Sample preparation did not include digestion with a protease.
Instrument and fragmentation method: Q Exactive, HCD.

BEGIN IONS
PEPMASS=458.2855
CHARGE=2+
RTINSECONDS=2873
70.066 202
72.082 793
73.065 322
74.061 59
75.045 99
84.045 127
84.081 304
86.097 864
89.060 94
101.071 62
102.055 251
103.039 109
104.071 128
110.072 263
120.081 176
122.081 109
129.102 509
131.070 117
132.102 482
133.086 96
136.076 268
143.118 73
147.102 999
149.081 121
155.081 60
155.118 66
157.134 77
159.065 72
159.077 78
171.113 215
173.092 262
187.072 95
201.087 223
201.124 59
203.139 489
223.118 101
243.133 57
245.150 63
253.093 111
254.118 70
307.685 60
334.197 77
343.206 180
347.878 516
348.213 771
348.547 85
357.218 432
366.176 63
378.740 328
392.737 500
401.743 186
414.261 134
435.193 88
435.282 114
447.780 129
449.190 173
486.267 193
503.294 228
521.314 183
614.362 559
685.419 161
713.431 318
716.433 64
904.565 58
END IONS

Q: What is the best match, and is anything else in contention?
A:
1. RESLKVAL 0.90

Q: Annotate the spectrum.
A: immonium V at 72.082 | immonium E-18 at 84.045 | immonium K-17 at 84.081 | immonium L/I at 86.097 | immonium E at 102.055 | y1 at 132.102 | y2 at 203.139 | b5^2+ at 307.685 | b6-18^2+ at 348.213 | b6^2+ at 357.218 | b7^2+ at 392.737 | b4 at 486.267 | b5 at 614.362 | b6 at 713.431

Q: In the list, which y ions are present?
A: y1 and y2.